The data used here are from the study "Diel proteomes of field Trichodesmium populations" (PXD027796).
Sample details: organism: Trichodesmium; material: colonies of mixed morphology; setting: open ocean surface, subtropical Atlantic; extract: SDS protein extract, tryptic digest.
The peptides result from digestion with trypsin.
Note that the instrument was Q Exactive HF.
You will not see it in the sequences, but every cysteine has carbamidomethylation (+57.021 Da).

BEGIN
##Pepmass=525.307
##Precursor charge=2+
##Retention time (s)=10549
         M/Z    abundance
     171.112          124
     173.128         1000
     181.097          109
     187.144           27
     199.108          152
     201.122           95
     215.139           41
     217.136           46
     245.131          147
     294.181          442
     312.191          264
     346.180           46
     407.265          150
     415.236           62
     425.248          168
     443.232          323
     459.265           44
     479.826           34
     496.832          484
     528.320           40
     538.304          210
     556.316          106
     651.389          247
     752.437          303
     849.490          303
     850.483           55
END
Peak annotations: 294.181 -> y2, 407.265 -> y3, 538.304 -> y4, 651.389 -> y5, 752.437 -> y6, 849.490 -> y7, 425.248 -> y7 2+, 201.122 -> b2, 173.128 -> a2, 171.112 -> int PT-CO, 181.097 -> int PT-H2O, 187.144 -> int TL-CO, 199.108 -> int PT, 215.139 -> int TL, 217.136 -> int LM-CO, 245.131 -> int LM, 312.191 -> int IPT, 346.180 -> int TLM, 443.232 -> int PTLM, 459.265 -> int TLMI, 556.316 -> int PTLMI
Putative peptide: SIPTLMIFK, probability 0.50; else SIPTLMLFK, probability 0.50
Leucine and isoleucine cannot be told apart here.
Measured neutral mass: 1048.599 Da